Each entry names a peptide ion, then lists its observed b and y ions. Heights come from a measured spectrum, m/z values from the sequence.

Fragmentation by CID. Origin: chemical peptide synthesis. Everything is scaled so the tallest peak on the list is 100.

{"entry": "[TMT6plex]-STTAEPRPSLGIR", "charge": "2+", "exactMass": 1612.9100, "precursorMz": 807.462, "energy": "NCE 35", "peakList": [[317.202, 2, "b1"], [345.224, 2, "y3"], [399.751, 2, "y7^2+"], [418.250, 3, "b2"], [448.277, 8, "y8^2+"], [458.309, 2, "y4"], [486.769, 2, "b7^2+"], [519.298, 4, "b3"], [548.317, 1, "y10^2+"], [590.335, 13, "b4"], [598.841, 2, "y11^2+"], [642.393, 16, "y6"], [649.365, 3, "y12^2+"], [663.864, 3, "b11^2+"], [719.377, 100, "b5"], [720.406, 53, "b12^2+"], [816.430, 1, "b6"], [895.547, 64, "y8"], [972.531, 8, "b7"], [1024.590, 1, "y9"], [1156.616, 1, "b9"], [1269.700, 2, "b10"], [1439.806, 9, "b12"]]}

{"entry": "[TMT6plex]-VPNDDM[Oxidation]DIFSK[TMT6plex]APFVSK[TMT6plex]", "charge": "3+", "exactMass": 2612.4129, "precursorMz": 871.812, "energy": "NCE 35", "peakList": [[329.239, 21, "b1"], [376.276, 4, "y1"], [463.308, 11, "y2"], [562.376, 4, "y3"], [617.900, 7, "y7^2+"], [655.361, 18, "b4"], [661.416, 7, "y8^2+"], [734.950, 11, "y9^2+"], [770.388, 14, "b5"], [791.492, 64, "y10^2+"], [806.497, 46, "y5"], [877.534, 14, "y6"], [904.469, 25, "b12^2+"], [922.523, 11, "y12^2+"], [980.037, 11, "y13^2+"], [1026.529, 4, "b14^2+"], [1032.451, 14, "b7"], [1143.098, 100, "y16^2+"], [1145.535, 4, "b8"]]}

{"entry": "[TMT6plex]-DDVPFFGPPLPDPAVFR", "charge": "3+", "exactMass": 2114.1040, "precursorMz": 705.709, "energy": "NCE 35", "peakList": [[322.187, 6, "y2"], [345.197, 3, "b1"], [401.216, 5, "y7^2+"], [421.256, 2, "y3"], [457.758, 5, "y8^2+"], [492.293, 4, "y4"], [506.285, 2, "y9^2+"], [554.811, 100, "y10^2+"], [559.292, 10, "b3"], [583.322, 23, "y11^2+"], [589.346, 9, "y5"], [656.856, 17, "y12^2+"], [730.390, 4, "y13^2+"], [778.917, 4, "y14^2+"], [801.425, 24, "y7"], [803.414, 15, "b5"], [828.451, 2, "y15^2+"], [885.964, 5, "y16^2+"], [914.509, 3, "y8"], [950.482, 21, "b6"], [1007.504, 37, "b7"], [1011.562, 12, "y9"], [1108.615, 5, "y10"], [1165.636, 3, "y11"], [1201.609, 1, "b9"], [1314.693, 4, "b10"]]}

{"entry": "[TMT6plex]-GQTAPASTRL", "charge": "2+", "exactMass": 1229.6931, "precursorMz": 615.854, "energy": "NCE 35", "peakList": [[287.192, 7, "b1"], [288.203, 4, "y2"], [322.690, 3, "y6^2+"], [358.208, 1, "y7^2+"], [389.251, 6, "y3"], [408.732, 3, "y8^2+"], [415.250, 15, "b2"], [476.283, 8, "y4"], [516.298, 23, "b3"], [547.320, 13, "y5"], [550.307, 69, "b9^2+"], [587.335, 100, "b4"], [644.373, 39, "y6"], [684.388, 11, "b5"], [715.410, 24, "y7"], [755.425, 25, "b6"], [816.457, 17, "y8"], [842.457, 28, "b7"], [943.505, 10, "b8"], [944.516, 11, "y9"]]}